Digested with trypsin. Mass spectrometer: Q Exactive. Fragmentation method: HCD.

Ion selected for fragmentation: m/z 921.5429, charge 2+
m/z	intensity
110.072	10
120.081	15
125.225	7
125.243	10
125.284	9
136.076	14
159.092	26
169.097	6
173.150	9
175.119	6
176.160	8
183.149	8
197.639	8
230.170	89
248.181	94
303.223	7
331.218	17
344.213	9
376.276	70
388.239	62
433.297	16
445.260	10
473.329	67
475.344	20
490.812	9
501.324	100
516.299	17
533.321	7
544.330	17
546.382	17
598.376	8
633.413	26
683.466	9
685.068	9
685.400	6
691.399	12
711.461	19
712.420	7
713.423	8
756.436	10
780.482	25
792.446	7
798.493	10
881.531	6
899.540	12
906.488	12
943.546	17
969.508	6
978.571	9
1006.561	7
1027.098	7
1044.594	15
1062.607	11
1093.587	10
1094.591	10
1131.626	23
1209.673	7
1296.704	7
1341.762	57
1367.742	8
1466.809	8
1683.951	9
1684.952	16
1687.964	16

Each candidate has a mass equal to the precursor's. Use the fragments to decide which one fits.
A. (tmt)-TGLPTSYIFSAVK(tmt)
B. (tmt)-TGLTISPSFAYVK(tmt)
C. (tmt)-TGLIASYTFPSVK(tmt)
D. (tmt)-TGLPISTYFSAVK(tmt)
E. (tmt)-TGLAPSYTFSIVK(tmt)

Select D ((tmt)-TGLPISTYFSAVK(tmt)). Matched b and y ions by option: 16 for A, 11 for B, 9 for C, 22 for D and 9 for E.

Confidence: 99%
Marked peaks: 120.081 (F immonium), 136.076 (Y immonium), 230.170 (tag ion), 303.223 (a1), 331.218 (b1), 376.276 (y1), 388.239 (b2), 473.329 (a3), 475.344 (y2), 501.324 (b3), 546.382 (y3), 598.376 (b4), 633.413 (y4), 683.466 (a5), 711.461 (b5), 756.436 (y12++), 780.482 (y5), 798.493 (b6), 881.531 (b7-H2O), 899.540 (b7), 943.546 (y6), 1044.594 (y7), 1062.607 (b8), 1131.626 (y8), 1209.673 (b9), 1296.704 (b10), 1341.762 (y10), 1367.742 (b11), 1466.809 (b12)